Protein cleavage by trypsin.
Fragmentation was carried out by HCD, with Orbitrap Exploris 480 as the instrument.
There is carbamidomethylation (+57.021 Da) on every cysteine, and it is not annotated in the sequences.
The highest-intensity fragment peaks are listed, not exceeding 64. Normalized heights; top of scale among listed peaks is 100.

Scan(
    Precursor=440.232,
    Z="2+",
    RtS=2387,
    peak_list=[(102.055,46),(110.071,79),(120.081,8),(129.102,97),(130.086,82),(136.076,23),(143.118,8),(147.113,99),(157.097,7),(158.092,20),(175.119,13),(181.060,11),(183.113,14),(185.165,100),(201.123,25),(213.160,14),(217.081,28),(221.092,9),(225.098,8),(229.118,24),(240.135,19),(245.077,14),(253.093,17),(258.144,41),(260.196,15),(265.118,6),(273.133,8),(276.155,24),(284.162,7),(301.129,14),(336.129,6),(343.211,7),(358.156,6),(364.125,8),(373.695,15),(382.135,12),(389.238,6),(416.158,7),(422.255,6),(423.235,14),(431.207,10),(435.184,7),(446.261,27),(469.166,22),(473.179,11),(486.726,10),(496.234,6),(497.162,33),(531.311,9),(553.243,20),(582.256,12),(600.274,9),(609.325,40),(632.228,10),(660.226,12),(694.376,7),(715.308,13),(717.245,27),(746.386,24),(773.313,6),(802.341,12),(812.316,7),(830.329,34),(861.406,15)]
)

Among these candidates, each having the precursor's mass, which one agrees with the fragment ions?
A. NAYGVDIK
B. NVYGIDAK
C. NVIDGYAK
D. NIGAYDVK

Candidate A.

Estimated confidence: probable, 95%
Fragment assignments:
| m/z | ion |
|---|---|
| 129.102 | y1-H2O |
| 130.086 | y1-NH3 |
| 136.076 | Y immonium |
| 147.113 | y1 |
| 158.092 | a2 |
| 260.196 | y2 |
| 531.311 | y5 |
| 694.376 | y6 |
Probably mixed in: VLDEDHYGLEK [z=3] - b2 213.160, y2 276.155, y3 389.238, y4 446.261, y5 609.325, y6 746.386, y7 861.406